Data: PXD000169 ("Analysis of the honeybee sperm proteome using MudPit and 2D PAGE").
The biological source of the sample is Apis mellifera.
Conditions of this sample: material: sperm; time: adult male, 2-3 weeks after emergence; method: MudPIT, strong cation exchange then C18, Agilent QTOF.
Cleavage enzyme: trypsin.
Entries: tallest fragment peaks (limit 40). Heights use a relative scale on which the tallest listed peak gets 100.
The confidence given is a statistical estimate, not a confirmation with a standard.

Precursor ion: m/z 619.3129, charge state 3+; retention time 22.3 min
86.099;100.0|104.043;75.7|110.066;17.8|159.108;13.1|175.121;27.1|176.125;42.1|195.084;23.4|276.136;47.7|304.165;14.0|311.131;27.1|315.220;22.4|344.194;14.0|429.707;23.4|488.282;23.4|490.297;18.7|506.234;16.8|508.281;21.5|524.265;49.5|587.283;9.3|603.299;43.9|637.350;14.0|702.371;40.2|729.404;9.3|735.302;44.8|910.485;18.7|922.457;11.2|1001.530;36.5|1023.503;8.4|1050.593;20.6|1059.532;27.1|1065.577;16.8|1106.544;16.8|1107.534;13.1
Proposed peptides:
- GVHTEILGDTMVDLAER, 0.99
Mods: none
Elemental formula: C78H130N22O28S
Theoretical neutral mass: 1854.9146 Da
Precursor error: +1.2 ppm
Cleavages seen: 10 of 16
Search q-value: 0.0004
Organism: Apis mellifera
Neutral mass: 1854.917 Da
Assigned peaks:
imm(L/I)	86.10
b5	524.27
b3-H2O	276.14
y5	603.30
y6	702.37
y1	175.12
y4	488.28
b5-H2O	506.23
y10	1106.54
y2	304.17
b6	637.35
y10 13C	1107.53
b9	922.46
b10	1023.50